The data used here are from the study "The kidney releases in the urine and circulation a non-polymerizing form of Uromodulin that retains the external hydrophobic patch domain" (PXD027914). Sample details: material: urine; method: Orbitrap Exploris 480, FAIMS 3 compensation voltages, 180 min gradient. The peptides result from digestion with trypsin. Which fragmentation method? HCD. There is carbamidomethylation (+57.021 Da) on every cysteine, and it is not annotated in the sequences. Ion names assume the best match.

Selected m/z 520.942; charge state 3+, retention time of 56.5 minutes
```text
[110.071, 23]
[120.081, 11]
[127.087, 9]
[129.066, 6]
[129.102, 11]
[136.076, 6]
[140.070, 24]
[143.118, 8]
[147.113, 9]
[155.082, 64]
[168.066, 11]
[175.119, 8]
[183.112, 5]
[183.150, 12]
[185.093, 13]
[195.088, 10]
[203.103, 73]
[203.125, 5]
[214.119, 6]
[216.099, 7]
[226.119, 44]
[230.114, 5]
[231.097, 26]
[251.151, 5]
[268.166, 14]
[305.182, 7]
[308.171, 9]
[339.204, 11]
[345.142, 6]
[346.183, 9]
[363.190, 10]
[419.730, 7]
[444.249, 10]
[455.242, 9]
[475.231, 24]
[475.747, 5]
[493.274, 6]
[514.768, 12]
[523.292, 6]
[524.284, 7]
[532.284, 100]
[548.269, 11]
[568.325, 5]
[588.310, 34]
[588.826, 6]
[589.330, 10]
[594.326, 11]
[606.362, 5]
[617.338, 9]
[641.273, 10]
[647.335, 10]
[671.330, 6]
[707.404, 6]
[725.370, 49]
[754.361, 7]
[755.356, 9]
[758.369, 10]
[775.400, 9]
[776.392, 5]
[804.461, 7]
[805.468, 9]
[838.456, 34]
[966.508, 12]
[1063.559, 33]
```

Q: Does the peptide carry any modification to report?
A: No, nothing to report.

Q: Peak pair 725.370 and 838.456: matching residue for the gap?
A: Delta = 113.086; match: leucine or isoleucine (L/I) (residue mass 113.084).

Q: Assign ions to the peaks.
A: y1 +R at 175.119 | y3 +GN at 346.183 | y4 +E at 475.231 | y5 +L at 588.310 | y6 +H at 725.370 | y6++ at 363.190 | y7 +I at 838.456 | y7++ at 419.730 | y8 +Q at 966.508 | y9 +P at 1063.559 | y9++ at 532.284 | y10++ +L at 588.826 | y11++ +G at 617.338 | y12+++ +P at 444.249 | b2 +TE at 231.097 | a2 at 203.103 | internal PG-CO at 127.087 | internal PG at 155.082 | internal PQ at 226.119 | internal IH at 251.151 | internal PGL at 268.166 | internal LPQ at 339.204 | internal IHLE at 493.274 | internal PGLPQI at 606.362 | H immonium at 110.071

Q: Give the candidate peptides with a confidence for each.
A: TEPGLPQIHLEGNR, secure, 99%